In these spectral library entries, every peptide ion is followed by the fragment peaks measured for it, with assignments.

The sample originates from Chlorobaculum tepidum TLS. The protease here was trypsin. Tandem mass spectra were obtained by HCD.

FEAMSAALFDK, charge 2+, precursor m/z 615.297
183.1493	7	?
185.0920	4	?
186.0911	12	?
187.0714	6	?
187.1437	4	?
197.1282	6	?
199.1078	4	?
199.1805	24	?
201.0865	6	internal-EA
201.1235	6	?
215.1022	4	?
217.0813	5	?
227.1758	9	?
229.1184	6	?
230.1134	11	internal-SAA
240.1347	4	?
249.1234	100	a2
254.1504	4	?
262.1400	15	y2
263.1035	4	internal-FD
277.1185	77	b2
284.1242	9	?
325.1883	5	?
342.2025	4	?
343.1969	7	internal-SAAL
348.1559	37	b3
361.1549	6	internal-AMSA
378.1778	8	?
403.1998	4	?
404.2499	6	?
409.2088	33	y3
422.2394	4	?
431.1926	5	?
432.1925	7	?
453.7677	5	?
485.7707	7	?
516.2820	4	?
522.2935	22	y4
532.2763	5	?
542.3483	6	?
543.2910	12	?
545.2762	7	?
573.8286	7	?
587.3176	5	?
593.3305	18	y5
597.3571	4	?
598.3400	9	?
605.8285	9	?
664.3679	11	y6
675.4040	20	?
706.3502	5	?
751.3997	46	y7
769.4781	14	?
788.4905	6	?
808.4170	9	?
833.4785	8	?
862.4440	5	?
882.4419	28	y8
889.5356	7	?
895.4929	5	?
953.4781	86	y9
971.5502	9	?
1004.5638	18	?
1082.5265	16	y10
Certainty: almost certain

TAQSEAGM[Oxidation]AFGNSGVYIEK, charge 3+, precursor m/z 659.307
185.1643	17	?
191.1180	10	?
198.0871	12	internal-QS-H2O
200.1027	13	internal-AQ
201.1231	15	?
209.1028	12	?
212.1028	10	?
216.0981	12	internal-QS
219.1490	22	?
235.1190	10	?
243.1333	16	internal-IE
247.1441	12	?
249.0977	11	?
249.1593	10	?
257.0917	40	?
258.1447	31	y2-H2O
267.1088	13	?
274.1189	13	?
276.1011	20	internal-AGM[Oxidation]
276.1554	27	y2
301.1505	12	b3
303.1774	12	?
356.2186	14	?
387.1332	10	?
389.2391	25	y3
396.6630	17	?
398.1670	16	?
400.2286	24	?
404.2147	10	?
407.1950	10	internal-SGVY
480.2614	10	?
497.2831	89	?
499.2151	15	b5-H2O
552.3026	62	y4
561.2320	12	?
573.3105	13	?
623.3201	15	?
627.2733	18	b7-H2O
631.3522	19	?
633.2944	13	?
645.2824	24	b7
654.8175	14	?
691.2723	12	?
708.3914	37	y6
740.3690	18	?
760.3943	17	?
774.3119	12	b8-H2O
792.3201	20	b8
795.4236	33	y7
807.4203	46	?
823.4075	16	?
828.4554	10	?
845.3456	16	b9-H2O
863.3543	13	b9
873.4789	11	?
887.4008	17	?
909.4669	26	y8
949.4659	26	y9-NH3
966.4891	100	y9
1008.4832	25	?
1045.5256	67	?
1072.4800	18	?
1113.5585	33	y10
1184.5935	19	y11
Certainty: almost certain